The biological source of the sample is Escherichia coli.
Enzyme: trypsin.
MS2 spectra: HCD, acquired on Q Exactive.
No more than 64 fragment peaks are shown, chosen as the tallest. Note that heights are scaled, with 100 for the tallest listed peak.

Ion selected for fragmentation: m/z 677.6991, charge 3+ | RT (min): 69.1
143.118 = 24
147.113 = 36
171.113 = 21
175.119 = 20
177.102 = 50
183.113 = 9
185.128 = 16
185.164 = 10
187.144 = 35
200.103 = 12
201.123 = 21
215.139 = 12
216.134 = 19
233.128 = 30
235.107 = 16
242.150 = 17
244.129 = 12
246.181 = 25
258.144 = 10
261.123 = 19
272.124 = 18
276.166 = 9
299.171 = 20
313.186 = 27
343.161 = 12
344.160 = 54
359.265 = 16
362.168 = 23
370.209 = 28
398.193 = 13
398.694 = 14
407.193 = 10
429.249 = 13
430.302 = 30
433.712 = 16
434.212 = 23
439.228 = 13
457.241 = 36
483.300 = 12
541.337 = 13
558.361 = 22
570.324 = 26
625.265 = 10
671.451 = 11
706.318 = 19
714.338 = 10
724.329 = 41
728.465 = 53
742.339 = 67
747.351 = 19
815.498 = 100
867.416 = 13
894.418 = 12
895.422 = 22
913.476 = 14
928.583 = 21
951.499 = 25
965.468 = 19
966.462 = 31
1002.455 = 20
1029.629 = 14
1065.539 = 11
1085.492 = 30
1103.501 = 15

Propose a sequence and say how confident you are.
KYDFSTPYTISGIQALVK (secure)

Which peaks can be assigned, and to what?
y8 = 815.498 | b6 = 742.339 | internal TPY-H2O = 344.160 | y7 = 728.465 | b6-H2O = 724.329 | y1 = 147.113 | y4 = 430.302 | b9-H2O = 1085.492 | internal GIQA = 370.209 | internal IQA = 313.186 | y2 = 246.181 | internal TPY = 362.168 | y5 = 558.361 | y9 = 928.583 | internal GIQ = 299.171 | b8 = 1002.455 | y3 = 359.265 | b9 = 1103.501 | y10 = 1029.629 | y5-NH3 = 541.337 | internal ISG = 258.144 | b3 = 407.193

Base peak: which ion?
m/z 815.498 is assigned as y8, that is, the last 8 residues (SGIQALVK), charge 1+.

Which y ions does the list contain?
y1, y2, y3, y4, y5, y7, y8, y9 and y10.